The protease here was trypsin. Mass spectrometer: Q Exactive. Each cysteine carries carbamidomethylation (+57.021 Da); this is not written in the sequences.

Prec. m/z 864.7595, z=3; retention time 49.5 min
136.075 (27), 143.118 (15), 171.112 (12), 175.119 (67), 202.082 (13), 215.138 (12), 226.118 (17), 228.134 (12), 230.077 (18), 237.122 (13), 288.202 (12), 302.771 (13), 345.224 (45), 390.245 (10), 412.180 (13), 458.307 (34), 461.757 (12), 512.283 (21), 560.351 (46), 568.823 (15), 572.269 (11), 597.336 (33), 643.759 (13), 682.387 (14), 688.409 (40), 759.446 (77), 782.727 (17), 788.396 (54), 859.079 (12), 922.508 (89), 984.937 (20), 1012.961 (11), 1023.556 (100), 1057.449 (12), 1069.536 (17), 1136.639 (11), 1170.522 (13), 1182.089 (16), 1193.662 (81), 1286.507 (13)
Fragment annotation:
y1	175.119
y3	390.245
y5	560.351
y6	688.409
y7	759.446
y8	922.508
y8^2	461.757
y9	1023.556
y9^2	512.283
y10	1136.639
y10^2	568.823
y11	1193.662
y11^2	597.336
y13^2	682.387
y20^2	1069.536
y22^2	1182.089
y22^3	788.396
b2	230.077
b12	1286.507
b12^2	643.759
a2	202.082
prec-NH3^3	859.079
internal GI-CO	143.118
internal GI	171.112
internal LT	215.138
internal PQ	226.118
internal GIG	228.134
internal PQGE	412.180
Y immonium	136.075
Matches:
- NDPQGEKN[+0.9840]TEDGIGLTYAQGLSKR [highly likely]
Modifications: deamidation on N8
Elemental formula: C108H174N32O42
Calculated monoisotopic mass: 2591.2463 Da
Precursor error: +4.0 ppm
Cleavages seen: 13 of 23